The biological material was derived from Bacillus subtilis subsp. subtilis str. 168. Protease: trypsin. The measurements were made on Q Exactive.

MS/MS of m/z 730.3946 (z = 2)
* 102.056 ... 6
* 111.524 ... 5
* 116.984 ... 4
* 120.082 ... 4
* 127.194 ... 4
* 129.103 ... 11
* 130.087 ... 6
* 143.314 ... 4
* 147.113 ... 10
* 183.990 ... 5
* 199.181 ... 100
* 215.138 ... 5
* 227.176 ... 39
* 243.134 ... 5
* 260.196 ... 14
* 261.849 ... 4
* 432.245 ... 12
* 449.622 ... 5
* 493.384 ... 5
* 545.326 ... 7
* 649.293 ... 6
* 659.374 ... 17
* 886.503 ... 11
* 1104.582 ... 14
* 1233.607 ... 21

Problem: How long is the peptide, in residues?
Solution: Residue count: 13.

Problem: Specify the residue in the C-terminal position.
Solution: K, lysine.

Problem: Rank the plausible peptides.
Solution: LIESMNINIGDLK (0.99)

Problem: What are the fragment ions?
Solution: 199.18 [a(2)+], 227.18 [b(2)+], 1233.61 [y(11)+], 659.37 [y(6)+], 1104.58 [y(10)+], 260.20 [y(2)+], 432.25 [y(4)+], 129.10 [y(1)-H2O+], 886.50 [y(8)+], 147.11 [y(1)+], 545.33 [y(5)+], 102.06 [imm(E)], 130.09 [y(1)-NH3+], 243.13 [IE internal], 215.14 [IE-CO internal]

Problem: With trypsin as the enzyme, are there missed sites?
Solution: None.

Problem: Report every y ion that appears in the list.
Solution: y1, y2, y4, y5, y6, y8, y10 and y11.

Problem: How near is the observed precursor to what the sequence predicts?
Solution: A theoretical m/z of 730.3949 puts the error at -0.4 ppm.